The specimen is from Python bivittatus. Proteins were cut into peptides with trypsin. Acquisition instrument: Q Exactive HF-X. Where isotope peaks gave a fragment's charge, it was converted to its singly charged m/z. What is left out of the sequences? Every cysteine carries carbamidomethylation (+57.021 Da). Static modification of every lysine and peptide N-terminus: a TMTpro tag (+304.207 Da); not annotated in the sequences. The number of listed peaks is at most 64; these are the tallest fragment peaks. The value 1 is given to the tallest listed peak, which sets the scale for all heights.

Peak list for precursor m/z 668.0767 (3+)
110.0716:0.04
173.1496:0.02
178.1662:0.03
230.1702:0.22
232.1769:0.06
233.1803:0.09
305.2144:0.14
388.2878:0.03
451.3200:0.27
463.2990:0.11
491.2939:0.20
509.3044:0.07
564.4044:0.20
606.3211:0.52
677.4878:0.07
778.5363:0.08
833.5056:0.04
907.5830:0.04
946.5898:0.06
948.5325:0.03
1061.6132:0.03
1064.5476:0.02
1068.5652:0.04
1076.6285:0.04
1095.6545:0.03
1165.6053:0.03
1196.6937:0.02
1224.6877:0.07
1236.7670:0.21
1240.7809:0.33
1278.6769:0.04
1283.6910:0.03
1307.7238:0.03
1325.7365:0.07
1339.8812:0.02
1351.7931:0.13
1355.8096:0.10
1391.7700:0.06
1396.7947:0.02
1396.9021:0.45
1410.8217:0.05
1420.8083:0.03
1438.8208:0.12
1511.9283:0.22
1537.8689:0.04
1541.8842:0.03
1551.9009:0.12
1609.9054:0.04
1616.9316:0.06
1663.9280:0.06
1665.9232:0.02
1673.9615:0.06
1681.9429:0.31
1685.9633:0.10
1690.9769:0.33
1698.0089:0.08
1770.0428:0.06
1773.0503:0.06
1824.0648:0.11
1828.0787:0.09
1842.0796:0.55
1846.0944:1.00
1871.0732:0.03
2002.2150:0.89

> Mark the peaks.
451.3200 is y1, 564.4044 is y2, 677.4878 is y3, 778.5363 is y4, 907.5830 is y5, 1339.8812 is y6, 1396.9021 is y7, 1511.9283 is y8, 491.2939 is b1, 606.3211 is b2, 1095.6545 is b4, 1224.6877 is b5, 1325.7365 is b6, 1438.8208 is b7, 1551.9009 is b8, 1307.7238 is b6-H2O, 1420.8083 is b7-H2O, 463.2990 is a1, 1196.6937 is a5, 1410.8217 is a7, 2002.2150 is prec, 305.2144 is cleaved tag

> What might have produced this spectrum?
WDGKETIIK
Confidence: 99%